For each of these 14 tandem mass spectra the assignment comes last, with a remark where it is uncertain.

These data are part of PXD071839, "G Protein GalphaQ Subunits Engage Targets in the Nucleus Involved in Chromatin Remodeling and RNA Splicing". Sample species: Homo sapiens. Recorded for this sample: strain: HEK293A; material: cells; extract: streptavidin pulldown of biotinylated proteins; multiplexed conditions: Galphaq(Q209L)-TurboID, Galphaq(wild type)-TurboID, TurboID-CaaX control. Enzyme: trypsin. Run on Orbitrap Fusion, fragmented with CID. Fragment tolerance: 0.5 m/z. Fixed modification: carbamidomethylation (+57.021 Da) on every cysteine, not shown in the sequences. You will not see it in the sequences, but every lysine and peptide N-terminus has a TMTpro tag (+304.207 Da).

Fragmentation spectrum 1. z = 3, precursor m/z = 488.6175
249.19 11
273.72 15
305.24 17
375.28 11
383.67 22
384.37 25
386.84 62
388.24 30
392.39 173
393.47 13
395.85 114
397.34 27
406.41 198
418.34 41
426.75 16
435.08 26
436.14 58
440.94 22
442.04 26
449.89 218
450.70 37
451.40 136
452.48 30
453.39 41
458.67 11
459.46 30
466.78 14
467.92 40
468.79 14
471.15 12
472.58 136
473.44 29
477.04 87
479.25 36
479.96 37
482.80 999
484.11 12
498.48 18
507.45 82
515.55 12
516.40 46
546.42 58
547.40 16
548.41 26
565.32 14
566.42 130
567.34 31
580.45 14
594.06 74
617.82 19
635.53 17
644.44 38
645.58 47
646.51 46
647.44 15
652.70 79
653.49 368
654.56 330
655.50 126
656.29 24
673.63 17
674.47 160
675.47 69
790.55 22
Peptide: LQQHSDK - confident
Chemical formula: C51[13C]14H108N14[15N]4O19
Bonds covered: 6 of 6
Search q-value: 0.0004
Protein: Dual specificity protein kinase TTK (TTK, P33981)
Fragment matches:
  395.85 y4(2+)
  406.41 b4(2+)
  418.34 b1
  449.89 b5(2+)
  451.40 y1
  452.48 y1 isotope
  482.80 precursor-18(3+)
  507.45 b6(2+)
  546.42 b2
  547.40 b2 isotope
  548.41 y2-18
  566.42 y2
  567.34 y2 isotope
  653.49 y3
  674.47 b3
  675.47 b3 isotope
  790.55 y4

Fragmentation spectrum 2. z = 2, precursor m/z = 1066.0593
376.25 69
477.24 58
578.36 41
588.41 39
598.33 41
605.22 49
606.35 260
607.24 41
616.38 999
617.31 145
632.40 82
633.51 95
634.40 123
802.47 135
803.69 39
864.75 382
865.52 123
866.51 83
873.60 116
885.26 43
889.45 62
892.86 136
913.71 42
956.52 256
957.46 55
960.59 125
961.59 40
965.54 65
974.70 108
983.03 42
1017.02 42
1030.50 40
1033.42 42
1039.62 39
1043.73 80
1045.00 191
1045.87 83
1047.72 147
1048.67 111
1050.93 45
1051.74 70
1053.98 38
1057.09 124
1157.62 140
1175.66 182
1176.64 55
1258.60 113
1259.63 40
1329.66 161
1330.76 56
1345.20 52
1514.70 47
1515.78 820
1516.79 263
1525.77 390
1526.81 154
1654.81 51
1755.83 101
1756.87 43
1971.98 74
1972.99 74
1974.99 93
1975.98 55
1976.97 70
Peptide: ATEPVATSNPAGDPVGSTR - fairly confident
Chemical formula: C83[13C]7H148N24[15N]2O33
Bonds covered: 8 of 18
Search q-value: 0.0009
Protein: Inverted formin-2 (INF2, Q27J81)
Fragment matches:
  376.25 b1
  477.24 b2
  578.36 a3
  588.41 b3-18
  598.33 y6-18
  606.35 b3
  607.24 b3 isotope
  616.38 y6
  617.31 y6 isotope
  802.47 b5
  873.60 b6
  956.52 y10 or b7-18
  974.70 b7
  1043.73 b8-18
  1057.09 precursor-18(2+)
  1157.62 y12
  1175.66 b9
  1176.64 b9 isotope
  1258.60 y13
  1259.63 y13 isotope
  1329.66 y14
  1330.76 y14 isotope
  1515.78 b13
  1516.79 b13 isotope
  1525.77 y16
  1526.81 y16 isotope
  1654.81 y17
  1755.83 y18
  1756.87 y18 isotope

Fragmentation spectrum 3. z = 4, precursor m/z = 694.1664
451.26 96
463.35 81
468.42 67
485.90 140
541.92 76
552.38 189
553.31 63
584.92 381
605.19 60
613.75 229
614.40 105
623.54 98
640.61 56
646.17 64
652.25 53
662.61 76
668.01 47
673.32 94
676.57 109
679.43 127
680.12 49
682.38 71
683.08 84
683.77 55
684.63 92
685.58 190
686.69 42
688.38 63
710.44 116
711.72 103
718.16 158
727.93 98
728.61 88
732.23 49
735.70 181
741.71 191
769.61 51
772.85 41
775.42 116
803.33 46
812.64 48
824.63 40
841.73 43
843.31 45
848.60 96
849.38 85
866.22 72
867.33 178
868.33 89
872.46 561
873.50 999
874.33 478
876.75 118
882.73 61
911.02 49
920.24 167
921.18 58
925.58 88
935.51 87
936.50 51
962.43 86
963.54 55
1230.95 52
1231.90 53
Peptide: TKSPKPAESPQSATK - confident
Chemical formula: C98[13C]28H213N23[15N]8O36
Bonds covered: 7 of 14
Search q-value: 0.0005
Protein: Zinc finger protein 318 (ZNF318, Q5VUA4)
Fragment matches:
  451.26 y1
  463.35 b3(2+)
  468.42 y6(2+)
  552.38 y2
  553.31 y2 isotope
  584.92 y11(3+) or b8(3+)
  623.54 y3
  710.44 y4
  727.93 b5(2+)
  741.71 b13(3+)
  775.42 b14(3+)
  876.75 y11(2+) or b8(2+)
  920.24 b9(2+)
  925.58 b3
  935.51 y6
  936.50 y6 isotope

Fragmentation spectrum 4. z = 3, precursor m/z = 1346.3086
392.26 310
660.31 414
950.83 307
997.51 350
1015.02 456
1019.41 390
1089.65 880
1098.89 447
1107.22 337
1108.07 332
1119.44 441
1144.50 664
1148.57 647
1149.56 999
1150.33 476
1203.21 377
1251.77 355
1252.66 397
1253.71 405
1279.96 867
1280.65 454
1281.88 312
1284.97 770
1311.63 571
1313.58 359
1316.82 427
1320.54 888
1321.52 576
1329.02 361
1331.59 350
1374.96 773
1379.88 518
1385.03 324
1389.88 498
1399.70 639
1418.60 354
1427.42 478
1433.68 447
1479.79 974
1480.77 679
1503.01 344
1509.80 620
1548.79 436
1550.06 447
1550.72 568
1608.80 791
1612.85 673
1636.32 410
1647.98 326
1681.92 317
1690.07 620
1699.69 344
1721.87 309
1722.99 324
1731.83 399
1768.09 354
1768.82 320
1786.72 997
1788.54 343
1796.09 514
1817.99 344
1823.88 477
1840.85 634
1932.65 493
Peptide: VVGSADAGQYNLEITDAELSDDASYECQATEAALR - fairly confident
Chemical formula: C163[13C]7H267N43[15N]2O66S
Bonds covered: 16 of 34
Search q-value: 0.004
Protein: Kin of IRRE-like protein 1 (KIRREL1, Q96J84)
Fragment matches:
  660.31 y6
  950.83 y17(2+)
  1015.02 y18(2+)
  1019.41 y9
  1089.65 b9
  1148.57 y10
  1252.66 b10
  1279.96 y23(2+)
  1284.97 b22(2+)
  1311.63 y11
  1320.54 b23(2+)
  1479.79 b12
  1480.77 b12 isotope
  1509.80 b26(2+)
  1608.80 b13
  1699.69 y15
  1721.87 b14
  1722.99 b14 isotope
  1768.09 y33(2+)
  1786.72 y16

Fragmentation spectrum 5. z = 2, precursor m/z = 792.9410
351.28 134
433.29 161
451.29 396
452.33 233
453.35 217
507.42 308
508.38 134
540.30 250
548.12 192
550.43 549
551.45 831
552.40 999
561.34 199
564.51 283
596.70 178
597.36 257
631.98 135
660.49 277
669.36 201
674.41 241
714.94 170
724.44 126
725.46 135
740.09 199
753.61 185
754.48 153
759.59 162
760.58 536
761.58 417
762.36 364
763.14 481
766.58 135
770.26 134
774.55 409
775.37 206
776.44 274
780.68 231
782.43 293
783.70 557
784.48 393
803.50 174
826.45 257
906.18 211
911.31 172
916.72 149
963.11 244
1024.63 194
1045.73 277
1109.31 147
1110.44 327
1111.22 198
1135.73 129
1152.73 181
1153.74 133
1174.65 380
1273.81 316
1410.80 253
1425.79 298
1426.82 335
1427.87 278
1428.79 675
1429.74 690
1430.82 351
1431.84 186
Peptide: QQLELEEVHR - confident
Chemical formula: C62[13C]7H114N18[15N]2O22
Bonds covered: 9 of 9
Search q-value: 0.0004
Protein: Centrosomal protein of 131 kDa (CEP131, Q9UPN4)
Fragment matches:
  433.29 b1
  540.30 y4
  561.34 b2
  669.36 y5
  674.41 b3
  782.43 y6
  783.70 precursor-18(2+)
  803.50 b4
  911.31 y7
  916.72 b5
  1024.63 y8
  1045.73 b6
  1135.73 y9-17
  1152.73 y9
  1153.74 y9 isotope
  1174.65 b7
  1273.81 b8
  1410.80 b9

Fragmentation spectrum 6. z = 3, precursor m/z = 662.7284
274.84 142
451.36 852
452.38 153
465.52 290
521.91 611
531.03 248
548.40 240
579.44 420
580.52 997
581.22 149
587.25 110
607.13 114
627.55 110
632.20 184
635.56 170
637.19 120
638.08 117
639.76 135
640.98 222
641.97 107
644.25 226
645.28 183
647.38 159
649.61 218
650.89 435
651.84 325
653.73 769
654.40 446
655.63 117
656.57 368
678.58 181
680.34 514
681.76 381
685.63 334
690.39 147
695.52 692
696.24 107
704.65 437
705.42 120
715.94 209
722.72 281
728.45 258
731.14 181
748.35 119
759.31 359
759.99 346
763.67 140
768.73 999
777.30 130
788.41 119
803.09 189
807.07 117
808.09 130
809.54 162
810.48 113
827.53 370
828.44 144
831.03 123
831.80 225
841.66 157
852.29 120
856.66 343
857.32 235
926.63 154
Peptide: SHAVFTIVFTQK - confident
Chemical formula: C81[13C]14H150N18[15N]4O23
Bonds covered: 5 of 11
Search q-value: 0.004
Protein: Kinesin-like protein KIF1B (KIF1B, O60333)
Fragment matches:
  451.36 y1
  452.38 y1 isotope
  531.03 b7(2+)
  579.44 y2
  580.52 b8(2+)
  653.73 b9(2+)
  680.34 y3
  704.65 b10(2+)
  768.73 b11(2+)
  809.54 y4-18
  827.53 y4
  828.44 y4 isotope
  926.63 y5

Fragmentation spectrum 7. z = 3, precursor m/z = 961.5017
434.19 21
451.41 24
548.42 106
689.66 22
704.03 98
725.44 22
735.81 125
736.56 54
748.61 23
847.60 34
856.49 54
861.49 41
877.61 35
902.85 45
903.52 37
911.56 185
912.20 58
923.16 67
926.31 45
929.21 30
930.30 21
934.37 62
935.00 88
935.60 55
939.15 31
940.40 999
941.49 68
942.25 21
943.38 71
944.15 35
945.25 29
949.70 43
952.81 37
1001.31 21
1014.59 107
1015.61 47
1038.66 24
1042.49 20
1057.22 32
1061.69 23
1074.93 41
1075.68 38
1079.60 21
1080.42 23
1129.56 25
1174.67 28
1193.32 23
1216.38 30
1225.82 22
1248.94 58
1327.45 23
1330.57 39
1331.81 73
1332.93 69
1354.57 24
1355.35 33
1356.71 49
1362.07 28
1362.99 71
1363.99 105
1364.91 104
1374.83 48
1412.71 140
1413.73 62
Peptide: EGM[Oxidation]LMGVKPGEDASGPAEDLVR - leaning; alternatively EGMLM[Oxidation]GVKPGEDASGPAEDLVR - doubtful
The site of the modification is ambiguous.
Protein: Rab11 family-interacting protein 1 (RAB11FIP1, Q6WKZ4)
Fragment matches for the first candidate:
  434.19 b1
  735.81 b8(2+)
  856.49 y8
  877.61 b11(2+)
  911.56 a6
  923.16 y15(2+)
  935.00 b12(2+)
  943.38 y9
  1001.31 y17(2+)
  1014.59 y10
  1015.61 y10 isotope
  1038.66 b7
  1129.56 y11
  1412.71 y14
  1413.73 y14 isotope

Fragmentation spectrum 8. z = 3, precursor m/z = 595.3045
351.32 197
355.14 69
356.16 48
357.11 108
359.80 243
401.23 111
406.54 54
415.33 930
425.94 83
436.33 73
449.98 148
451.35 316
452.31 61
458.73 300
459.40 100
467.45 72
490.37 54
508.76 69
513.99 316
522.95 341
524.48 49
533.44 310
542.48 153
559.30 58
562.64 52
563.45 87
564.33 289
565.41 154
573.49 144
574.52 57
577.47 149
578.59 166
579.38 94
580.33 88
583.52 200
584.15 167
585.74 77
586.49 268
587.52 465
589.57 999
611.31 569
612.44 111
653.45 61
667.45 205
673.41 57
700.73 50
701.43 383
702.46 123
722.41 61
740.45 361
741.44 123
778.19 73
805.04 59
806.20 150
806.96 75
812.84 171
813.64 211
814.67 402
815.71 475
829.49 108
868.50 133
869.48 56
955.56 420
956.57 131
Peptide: MQHQSQECK - confident
Chemical formula: C61[13C]14H124N18[15N]4O23S2
Bonds covered: 8 of 8
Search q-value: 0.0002
Protein: Ubiquitin carboxyl-terminal hydrolase 30 (USP30, Q70CQ3)
Fragment matches:
  351.32 b3(2+)
  415.33 b4(2+)
  425.94 y4-18(2+)
  436.33 b1
  451.35 y1
  452.31 y1 isotope
  458.73 b5(2+)
  513.99 b6-18(2+)
  522.95 b6(2+)
  542.48 y6(2+)
  564.33 b2
  587.52 b7(2+)
  589.57 precursor-18(3+)
  611.31 y2
  612.44 y2 isotope
  667.45 b8(2+)
  673.41 a3
  701.43 b3
  702.46 b3 isotope
  722.41 y3-18
  740.45 y3
  741.44 y3 isotope
  829.49 b4
  868.50 y4
  869.48 y4 isotope
  955.56 y5
  956.57 y5 isotope

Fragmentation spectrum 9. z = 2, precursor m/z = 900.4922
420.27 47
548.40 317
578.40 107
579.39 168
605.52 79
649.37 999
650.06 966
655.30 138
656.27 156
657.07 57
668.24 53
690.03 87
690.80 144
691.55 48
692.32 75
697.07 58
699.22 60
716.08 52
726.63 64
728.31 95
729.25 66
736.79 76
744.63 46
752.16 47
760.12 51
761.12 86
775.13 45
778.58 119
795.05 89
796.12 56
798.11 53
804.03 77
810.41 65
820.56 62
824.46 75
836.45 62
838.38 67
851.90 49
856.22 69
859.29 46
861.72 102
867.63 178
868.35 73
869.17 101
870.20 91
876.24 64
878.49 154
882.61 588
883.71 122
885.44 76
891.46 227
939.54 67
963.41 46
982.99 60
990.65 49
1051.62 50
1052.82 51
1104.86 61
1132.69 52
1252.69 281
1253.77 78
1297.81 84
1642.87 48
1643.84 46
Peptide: DVYQEPTDPK - fairly confident
Chemical formula: C68[13C]14H128N14[15N]4O26
Bonds covered: 4 of 9
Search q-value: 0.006
Protein: Furin (FURIN, P09958)
Fragment matches:
  420.27 b1
  548.40 y2
  690.80 y9(2+)
  810.41 b4
  861.72 y5
  891.46 precursor-18(2+)
  939.54 b5
  990.65 y6
  1252.69 b8
  1253.77 b8 isotope

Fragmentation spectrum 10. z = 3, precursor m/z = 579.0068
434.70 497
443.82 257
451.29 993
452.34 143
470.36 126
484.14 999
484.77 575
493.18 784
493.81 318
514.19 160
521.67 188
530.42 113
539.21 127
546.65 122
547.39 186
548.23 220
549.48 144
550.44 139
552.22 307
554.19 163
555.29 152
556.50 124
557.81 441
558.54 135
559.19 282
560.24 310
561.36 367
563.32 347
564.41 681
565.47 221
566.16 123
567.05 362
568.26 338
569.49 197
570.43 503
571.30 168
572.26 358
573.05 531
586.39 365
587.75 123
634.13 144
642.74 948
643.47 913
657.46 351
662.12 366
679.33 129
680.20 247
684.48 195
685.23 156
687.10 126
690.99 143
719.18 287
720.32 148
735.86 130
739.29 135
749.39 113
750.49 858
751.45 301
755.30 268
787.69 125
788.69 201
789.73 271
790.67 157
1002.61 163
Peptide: HQASGTVWLK - fairly confident
Chemical formula: C67[13C]14H129N17[15N]4O20
Bonds covered: 6 of 9
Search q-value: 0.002
Protein: Integrin alpha-7 (ITGA7, Q13683)
Fragment matches:
  443.82 b6(2+)
  451.29 y1
  452.34 y1 isotope
  493.18 b7(2+)
  548.23 y7(2+)
  564.41 y2
  565.47 y2 isotope
  570.43 b2
  571.30 b2 isotope
  573.05 precursor-18(3+)
  586.39 b8(2+)
  642.74 b9(2+)
  750.49 y3
  751.45 y3 isotope

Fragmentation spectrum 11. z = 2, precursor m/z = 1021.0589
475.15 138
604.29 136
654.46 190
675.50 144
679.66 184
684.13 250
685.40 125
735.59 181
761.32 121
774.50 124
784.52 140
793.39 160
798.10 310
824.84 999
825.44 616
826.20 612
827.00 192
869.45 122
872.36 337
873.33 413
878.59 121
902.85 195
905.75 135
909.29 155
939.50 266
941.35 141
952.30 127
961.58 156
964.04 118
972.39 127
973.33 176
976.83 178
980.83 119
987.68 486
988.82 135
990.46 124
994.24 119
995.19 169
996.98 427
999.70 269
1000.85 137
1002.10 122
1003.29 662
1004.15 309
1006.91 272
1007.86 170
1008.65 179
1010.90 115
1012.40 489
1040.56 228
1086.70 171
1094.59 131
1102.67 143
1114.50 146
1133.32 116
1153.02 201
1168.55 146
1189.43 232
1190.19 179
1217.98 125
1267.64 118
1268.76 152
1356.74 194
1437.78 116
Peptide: AVEAVVNDTSGENK - confident
Chemical formula: C74[13C]14H147N19[15N]4O31
Bonds covered: 7 of 13
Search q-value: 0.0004
Protein: HEAT repeat-containing protein 5B (HEATR5B, Q9P2D3)
Fragment matches:
  475.15 b2
  604.29 b3
  675.50 b4
  684.13 y10(2+)
  774.50 b5
  873.33 b6
  939.50 y6
  987.68 b7
  988.82 b7 isotope
  1012.40 precursor-18(2+)
  1102.67 b8
  1168.55 y8
  1267.64 y9
  1437.78 y11

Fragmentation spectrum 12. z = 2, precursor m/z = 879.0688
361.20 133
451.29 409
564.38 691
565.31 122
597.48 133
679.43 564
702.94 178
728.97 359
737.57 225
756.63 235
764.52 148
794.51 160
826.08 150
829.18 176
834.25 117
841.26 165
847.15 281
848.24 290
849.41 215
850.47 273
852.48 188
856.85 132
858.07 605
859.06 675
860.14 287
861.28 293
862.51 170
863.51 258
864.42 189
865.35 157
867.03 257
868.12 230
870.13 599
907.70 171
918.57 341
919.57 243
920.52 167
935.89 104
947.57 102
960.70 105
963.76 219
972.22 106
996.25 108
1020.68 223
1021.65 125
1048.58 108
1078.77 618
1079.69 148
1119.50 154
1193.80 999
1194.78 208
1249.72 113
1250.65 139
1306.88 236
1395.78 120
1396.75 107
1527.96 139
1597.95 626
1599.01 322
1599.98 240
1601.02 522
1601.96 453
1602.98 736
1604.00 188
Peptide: KLLDDIK - confident
Chemical formula: C62[13C]21H144N12[15N]6O21
Bonds covered: 6 of 6
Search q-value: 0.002
Protein: Syntaxin-binding protein 3 (STXBP3, O00186)
Fragment matches:
  451.29 y1
  564.38 y2
  565.31 y2 isotope
  597.48 b5(2+)
  679.43 y3
  737.57 b1
  794.51 y4
  850.47 b2
  870.13 precursor-18(2+)
  907.70 y5
  963.76 b3
  1020.68 y6
  1021.65 y6 isotope
  1078.77 b4
  1079.69 b4 isotope
  1193.80 b5
  1194.78 b5 isotope
  1306.88 b6

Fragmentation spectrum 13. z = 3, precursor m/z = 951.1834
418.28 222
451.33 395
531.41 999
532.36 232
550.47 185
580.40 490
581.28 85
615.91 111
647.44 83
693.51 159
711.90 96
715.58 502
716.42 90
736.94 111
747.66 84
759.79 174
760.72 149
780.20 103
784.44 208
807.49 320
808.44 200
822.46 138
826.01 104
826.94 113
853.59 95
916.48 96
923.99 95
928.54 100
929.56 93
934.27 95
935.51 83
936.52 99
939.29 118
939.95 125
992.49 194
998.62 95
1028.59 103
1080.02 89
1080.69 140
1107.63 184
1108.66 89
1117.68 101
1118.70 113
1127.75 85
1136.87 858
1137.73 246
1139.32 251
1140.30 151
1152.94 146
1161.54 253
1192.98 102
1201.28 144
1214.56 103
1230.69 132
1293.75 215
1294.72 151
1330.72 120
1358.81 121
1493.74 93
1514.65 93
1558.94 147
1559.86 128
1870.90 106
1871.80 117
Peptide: LIPPQTYLQAEGEDGQNLEK - confident
Chemical formula: C114[13C]14H205N27[15N]4O41
Bonds covered: 14 of 19
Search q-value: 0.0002
Protein: Cullin-7 (CUL7, Q14999)
Fragment matches:
  418.28 b1
  451.33 y1
  531.41 b2
  532.36 b2 isotope
  580.40 y2
  581.28 y2 isotope
  647.44 y9(2+)
  693.51 y3
  711.90 y10(2+)
  715.58 b10(2+)
  747.66 y11(2+)
  780.20 b11(2+)
  807.49 y4
  853.59 b5
  936.52 b6-18
  992.49 y6
  1080.02 b17(2+)
  1107.63 y7
  1108.66 y7 isotope
  1117.68 b7
  1127.75 b18-18(2+)
  1136.87 b18(2+)
  1161.54 y18(2+)
  1201.28 b19(2+)
  1230.69 b8
  1293.75 y9
  1294.72 y9 isotope
  1358.81 b9
  1493.74 y11
  1558.94 b11
  1559.86 b11 isotope

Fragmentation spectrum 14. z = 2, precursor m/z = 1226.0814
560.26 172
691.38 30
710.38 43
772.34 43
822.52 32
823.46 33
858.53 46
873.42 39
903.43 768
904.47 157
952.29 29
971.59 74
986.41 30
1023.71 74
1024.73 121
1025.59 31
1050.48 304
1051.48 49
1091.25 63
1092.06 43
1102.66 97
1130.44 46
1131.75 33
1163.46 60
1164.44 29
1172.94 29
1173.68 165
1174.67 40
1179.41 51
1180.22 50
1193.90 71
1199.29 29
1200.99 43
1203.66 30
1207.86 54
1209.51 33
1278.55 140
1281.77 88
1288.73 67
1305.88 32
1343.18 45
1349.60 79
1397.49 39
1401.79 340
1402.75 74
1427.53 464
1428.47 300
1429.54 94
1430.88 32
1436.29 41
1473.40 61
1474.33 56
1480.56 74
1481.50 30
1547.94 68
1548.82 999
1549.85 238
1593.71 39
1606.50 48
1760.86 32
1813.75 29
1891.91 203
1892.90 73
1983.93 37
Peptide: YGIGYLMADIM[Oxidation]PDMPESDL - confident
Chemical formula: C102[13C]7H168N20[15N]2O35S3
Bonds covered: 11 of 18
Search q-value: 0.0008
Protein: Sodium-dependent neutral amino acid transporter B(0)AT2 (SLC6A15, Q9H2J7)
Fragment matches:
  560.26 y5
  691.38 y6
  858.53 b5
  903.43 y8
  904.47 y8 isotope
  971.59 b6
  1050.48 y9
  1051.48 y9 isotope
  1102.66 b7
  1163.46 y10
  1164.44 y10 isotope
  1173.68 b8
  1174.67 b8 isotope
  1278.55 y11
  1288.73 b9
  1349.60 y12
  1401.79 b10
  1402.75 b10 isotope
  1480.56 y13
  1481.50 y13 isotope
  1548.82 b11
  1549.85 b11 isotope
  1593.71 y14
  1760.86 b13
  1813.75 y16
  1891.91 b14
  1892.90 b14 isotope
  1983.93 y18